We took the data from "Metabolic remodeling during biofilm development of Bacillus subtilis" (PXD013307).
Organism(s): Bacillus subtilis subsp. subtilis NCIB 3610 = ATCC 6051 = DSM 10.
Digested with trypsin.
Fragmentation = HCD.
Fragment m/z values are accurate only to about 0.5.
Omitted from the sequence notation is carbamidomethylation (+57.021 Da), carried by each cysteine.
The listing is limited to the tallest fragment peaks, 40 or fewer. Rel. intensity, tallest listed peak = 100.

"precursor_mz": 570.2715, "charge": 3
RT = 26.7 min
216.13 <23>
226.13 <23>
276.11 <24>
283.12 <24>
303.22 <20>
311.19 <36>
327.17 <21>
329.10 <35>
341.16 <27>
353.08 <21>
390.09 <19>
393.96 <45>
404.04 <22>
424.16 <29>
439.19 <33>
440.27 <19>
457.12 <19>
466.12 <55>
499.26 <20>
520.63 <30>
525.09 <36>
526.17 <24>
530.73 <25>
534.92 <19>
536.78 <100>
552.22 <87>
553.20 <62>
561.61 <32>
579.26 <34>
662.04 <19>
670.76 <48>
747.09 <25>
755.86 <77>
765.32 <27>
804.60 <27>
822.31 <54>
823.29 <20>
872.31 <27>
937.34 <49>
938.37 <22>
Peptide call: TPGICDKDGGELYQR (99%)
Elemental formula: C71H113N21O26S | Precursor mass error: +2.4 ppm | Taxon: Bacillus subtilis | Order not shown by the fragments: G3-I4, C5-K7, G10-E11, Q14-R15
Identified fragments: y2 +QR 303.22, y3 +Y 466.12, y4 +L 579.26, y6 +GE 765.32, y7 +G 822.31, y8 +D 937.34, y11^2 +CDK 670.76, y13^2 +GI 755.86, y14^2 +P 804.60, y14^3 536.78, a4 341.16, y7+i 823.29, y8+i 938.37